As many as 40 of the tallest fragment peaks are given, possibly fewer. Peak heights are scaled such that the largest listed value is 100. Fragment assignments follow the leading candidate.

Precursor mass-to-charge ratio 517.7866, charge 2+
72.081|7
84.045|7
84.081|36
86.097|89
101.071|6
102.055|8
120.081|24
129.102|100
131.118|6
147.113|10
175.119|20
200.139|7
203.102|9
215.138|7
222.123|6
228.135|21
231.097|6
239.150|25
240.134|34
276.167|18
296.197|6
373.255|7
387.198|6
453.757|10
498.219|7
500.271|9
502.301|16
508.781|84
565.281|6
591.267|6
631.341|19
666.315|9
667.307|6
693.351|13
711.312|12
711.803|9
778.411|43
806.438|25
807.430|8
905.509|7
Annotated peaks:
175.119	y1
373.255	y3
502.301	y4
631.341	y5
778.411	y6
453.757	y7^2
239.150	b2-H2O
240.134	b2-NH3
101.071	a1
508.781	prec-H2O^2
72.081	imm. V
84.045	imm. E-H2O
84.081	imm. K-NH3
102.055	imm. E
120.081	imm. F
Peptide call: QKFEEVVR
Confidence in the match: 99%
Chemical formula: C46H75N13O14 | Calculated monoisotopic mass: 1033.5556 Da | Mass error: +2.9 ppm | Share of listed intensity explained: 46% | Backbone bonds with an ion: 6 of 7 | Protein's organism: Psylliodes chrysocephalus | Order not fixed by the main ion series: none

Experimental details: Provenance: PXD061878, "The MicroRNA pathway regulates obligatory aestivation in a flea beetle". Sample source (organism): Psylliodes chrysocephalus. Recorded for this sample: material: whole body, adult females (pool of 4). Proteolysis: trypsin. MS instrument: Q Exactive | fragmentation: HCD.